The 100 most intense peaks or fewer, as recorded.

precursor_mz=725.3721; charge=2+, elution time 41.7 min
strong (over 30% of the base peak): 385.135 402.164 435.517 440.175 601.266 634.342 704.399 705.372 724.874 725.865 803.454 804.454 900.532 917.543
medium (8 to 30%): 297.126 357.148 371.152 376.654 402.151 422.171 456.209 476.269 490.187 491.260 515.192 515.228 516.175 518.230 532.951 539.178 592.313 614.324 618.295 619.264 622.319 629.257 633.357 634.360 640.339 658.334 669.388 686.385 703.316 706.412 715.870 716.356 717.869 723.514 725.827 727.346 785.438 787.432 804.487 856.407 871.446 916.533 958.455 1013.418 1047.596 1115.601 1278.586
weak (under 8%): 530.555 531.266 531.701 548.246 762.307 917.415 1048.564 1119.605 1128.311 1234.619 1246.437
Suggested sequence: QSDAMIVAGTLTN[+0.9840]K
Assignment confidence: highly likely, 90%
Runners-up: QSDAMIVAGTLTNK selected as M+1 (less likely, 5%)
Deamidation and a 13C precursor both add about 1 Da.
Modified residues: deamidation on N13
Molecular formula: C60H104N16O23S
Theoretical neutral mass: 1448.7181 Da
Mass error: +8.0 ppm
Bonds covered: 7 of 13
Protein match: NADH:ubiquinone oxidoreductase subunit 10 (CHLRE_12g492300v5, Q6V9B0)
Measured neutral mass: 1448.730 Da
Annotation, assuming the first:
b_4-NH3 385.135
b_4 402.164
y_4 476.269
b_5-H2O 515.192
b_5-NH3 516.175
b_6-NH3 629.257
y_6 634.342
y_7 705.372
parent-H2O++ 716.356
b_7-H2O 727.346
y_8-NH3 787.432
y_9 917.543
y_10 1048.564
y_11 1119.605
y_12 1234.619

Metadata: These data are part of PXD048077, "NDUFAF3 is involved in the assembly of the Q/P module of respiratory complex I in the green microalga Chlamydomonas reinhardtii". Sample from Chlamydomonas reinhardtii. Conditions of this sample: material: purified mitochondria; extract: immunoprecipitation eluate. Proteins were proteolysed with trypsin. Data were collected on Q Exactive.